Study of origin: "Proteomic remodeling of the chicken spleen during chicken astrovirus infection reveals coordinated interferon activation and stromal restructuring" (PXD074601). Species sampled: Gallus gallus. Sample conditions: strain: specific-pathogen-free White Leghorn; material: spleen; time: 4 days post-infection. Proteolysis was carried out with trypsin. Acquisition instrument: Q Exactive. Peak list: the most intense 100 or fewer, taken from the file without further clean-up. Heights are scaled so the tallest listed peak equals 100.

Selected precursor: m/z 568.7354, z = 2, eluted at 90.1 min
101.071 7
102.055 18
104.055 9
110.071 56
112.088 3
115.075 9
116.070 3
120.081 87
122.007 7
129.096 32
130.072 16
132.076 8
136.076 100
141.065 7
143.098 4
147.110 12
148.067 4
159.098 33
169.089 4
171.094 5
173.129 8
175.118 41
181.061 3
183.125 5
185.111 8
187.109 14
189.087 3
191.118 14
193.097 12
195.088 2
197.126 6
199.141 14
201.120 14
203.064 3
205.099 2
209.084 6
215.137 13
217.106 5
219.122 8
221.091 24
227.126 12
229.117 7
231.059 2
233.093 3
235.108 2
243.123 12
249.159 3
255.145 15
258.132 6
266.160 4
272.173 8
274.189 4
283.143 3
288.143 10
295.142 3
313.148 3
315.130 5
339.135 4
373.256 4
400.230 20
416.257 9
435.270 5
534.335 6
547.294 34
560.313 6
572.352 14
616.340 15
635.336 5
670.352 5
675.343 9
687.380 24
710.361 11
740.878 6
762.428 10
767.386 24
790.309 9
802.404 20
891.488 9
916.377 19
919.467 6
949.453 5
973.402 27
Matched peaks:
136.076 → Y immonium
120.081 → F immonium
175.118 → y1
547.294 → y5
973.402 → y9
767.386 → y7
221.091 → b2
400.230 → y4
916.377 → y8
255.145 → y2-NH3
193.097 → a2
710.361 → y6
272.173 → y2
112.088 → R-NH3 immonium
Peptide call: YGC[Methylthio]GYFGAPR 0.99
PTMs: methylthio (MMTS) blocking on C3
Calculated monoisotopic mass: 1135.4579 Da
Precursor error: -1.5 ppm
Intensity explained: 41%
Bond coverage: 8 of 9
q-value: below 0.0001
Observed mass: 1135.456 Da
Stretches of unproven order: G7-A8